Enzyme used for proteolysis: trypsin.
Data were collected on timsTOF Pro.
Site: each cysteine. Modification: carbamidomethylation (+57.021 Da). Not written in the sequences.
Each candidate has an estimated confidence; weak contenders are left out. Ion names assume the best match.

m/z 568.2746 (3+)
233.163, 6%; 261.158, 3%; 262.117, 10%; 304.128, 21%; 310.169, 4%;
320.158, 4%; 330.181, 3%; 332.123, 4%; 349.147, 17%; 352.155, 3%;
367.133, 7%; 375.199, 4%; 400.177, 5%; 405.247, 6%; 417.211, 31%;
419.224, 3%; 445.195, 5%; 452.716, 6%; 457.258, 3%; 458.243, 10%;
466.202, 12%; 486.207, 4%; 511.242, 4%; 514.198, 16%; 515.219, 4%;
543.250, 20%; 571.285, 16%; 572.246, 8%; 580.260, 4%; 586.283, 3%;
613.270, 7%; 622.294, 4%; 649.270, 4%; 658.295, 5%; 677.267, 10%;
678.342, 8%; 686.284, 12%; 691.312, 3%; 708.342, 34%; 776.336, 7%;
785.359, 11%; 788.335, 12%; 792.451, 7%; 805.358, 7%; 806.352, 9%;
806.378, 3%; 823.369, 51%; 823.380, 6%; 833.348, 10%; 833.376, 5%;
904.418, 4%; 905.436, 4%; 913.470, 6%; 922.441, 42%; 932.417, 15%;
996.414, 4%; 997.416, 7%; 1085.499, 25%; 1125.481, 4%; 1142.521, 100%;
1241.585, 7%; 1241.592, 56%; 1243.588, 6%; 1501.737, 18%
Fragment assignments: 571.29 y4+, 708.34 y5+, 823.37 y6+, 922.44 y7+, 1085.50 y8+, 543.25 y8++, 1142.52 y9+, 1241.59 y10+, 1501.74 y12+, 349.15 b3+, 691.31 y5-NH3+, 805.36 y6-H2O+, 904.42 y7-H2O+, 452.72 y7-H2O++, 332.12 b3-NH3+, 233.16 internal FL-CO, 261.16 internal FL, 262.12 internal NF, 320.16 internal VGY, 367.13 internal DHN, 375.20 internal NFL, 419.22 internal VGYV, 466.20 internal VDHN, 514.20 internal DHNF, 515.22 internal YVDH
Candidates, best first: {"SNFLVGYVDHNFYK": "99%"}
Modified residues: none; Precursor error: -7.7 ppm; Backbone bonds with an ion: 9 of 13; From protein: Apolipoprotein M (LOC116050960, A0A8D0AEG5); Residues: 45-58; Neutral mass: 1701.802 Da